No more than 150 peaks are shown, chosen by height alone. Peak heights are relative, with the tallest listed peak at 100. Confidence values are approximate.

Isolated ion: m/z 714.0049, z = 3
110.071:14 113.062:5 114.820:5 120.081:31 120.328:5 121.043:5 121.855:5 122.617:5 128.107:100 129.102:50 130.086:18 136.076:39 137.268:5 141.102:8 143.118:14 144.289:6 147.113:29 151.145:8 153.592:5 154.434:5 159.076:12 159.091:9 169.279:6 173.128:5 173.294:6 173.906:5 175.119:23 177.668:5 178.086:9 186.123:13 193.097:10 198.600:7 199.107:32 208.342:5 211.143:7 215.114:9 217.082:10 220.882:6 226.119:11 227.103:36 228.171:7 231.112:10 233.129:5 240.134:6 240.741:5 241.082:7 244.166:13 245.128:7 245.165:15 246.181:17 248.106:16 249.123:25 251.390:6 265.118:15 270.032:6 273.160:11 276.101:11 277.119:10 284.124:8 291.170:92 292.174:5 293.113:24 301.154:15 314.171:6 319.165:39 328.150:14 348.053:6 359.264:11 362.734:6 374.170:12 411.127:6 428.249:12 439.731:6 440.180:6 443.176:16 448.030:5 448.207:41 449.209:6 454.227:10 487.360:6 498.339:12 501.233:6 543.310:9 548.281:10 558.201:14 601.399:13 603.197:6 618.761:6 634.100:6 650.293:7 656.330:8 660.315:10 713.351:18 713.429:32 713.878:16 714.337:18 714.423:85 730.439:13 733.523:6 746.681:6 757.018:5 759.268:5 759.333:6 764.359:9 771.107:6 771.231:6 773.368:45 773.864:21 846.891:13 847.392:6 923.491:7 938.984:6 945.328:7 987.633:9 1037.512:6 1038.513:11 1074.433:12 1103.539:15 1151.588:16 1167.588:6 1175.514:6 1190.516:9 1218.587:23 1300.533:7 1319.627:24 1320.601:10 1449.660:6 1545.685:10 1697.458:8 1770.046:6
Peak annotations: 147.113 [y1 +K], 246.181 [y2 +V], 359.264 [y3 +L], 487.360 [y4 +K], 601.399 [y5 +N], 730.439 [y6 +E], 1103.539 [y9 +DEE], 1218.587 [y10 +D], 1319.627 [y11 +T], 660.315 [y11++], 773.368 [y13++ +PE], 846.891 [y14++ +F], 319.165 [b2 +(+42.01)-IY], 448.207 [b3 +E], 129.102 [y1-H2O], 130.086 [y1-NH3], 228.171 [y2-H2O], 764.359 [y13-H2O++], 301.154 [b2-H2O], 128.107 [a1], 291.170 [a2], 199.107 [PE-CO internal], 217.082 [TD internal], 227.103 [PE internal], 245.128 [FP internal], 249.123 [EF-CO internal], 265.118 [YE-CO internal], 277.119 [EF internal], 293.113 [YE internal], 328.150 [PET internal], 374.170 [EFP internal], 440.180 [YEF internal], 443.176 [PETD internal], 558.201 [PETDD internal], 120.081 [imm F], 136.076 [imm Y], 292.174 [a2 isotope], 449.209 [b3 isotope], 773.864 [y13++ isotope], 847.392 [y14++ isotope]
Peptide: (+42.01)-IYEFPETDDEEENKLVK [almost certain]
Mods: acetylation on the N-terminus | Chemical formula: C95H142N20O36 | Monoisotopic mass: 2138.9896 Da | Precursor error: +1.5 ppm | Protein: Septin-7 (SEPTIN7, Q16181) | Taxon: Homo sapiens | Residues whose order the peaks leave open: I1-Y2, P5-E6, D9-E11

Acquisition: Organism of origin: Homo sapiens. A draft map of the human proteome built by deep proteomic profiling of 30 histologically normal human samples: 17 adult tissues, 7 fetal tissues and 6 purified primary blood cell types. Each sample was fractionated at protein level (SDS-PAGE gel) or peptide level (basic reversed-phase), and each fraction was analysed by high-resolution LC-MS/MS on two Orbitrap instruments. Sample details: clinical group: histologically normal; time: adult; material: B cells; extract: SDS-PAGE gel protein fractionation; method: gel fractionation, LTQ Orbitrap Elite; fraction: 14. Cleaved with trypsin. Fragmentation type: HCD.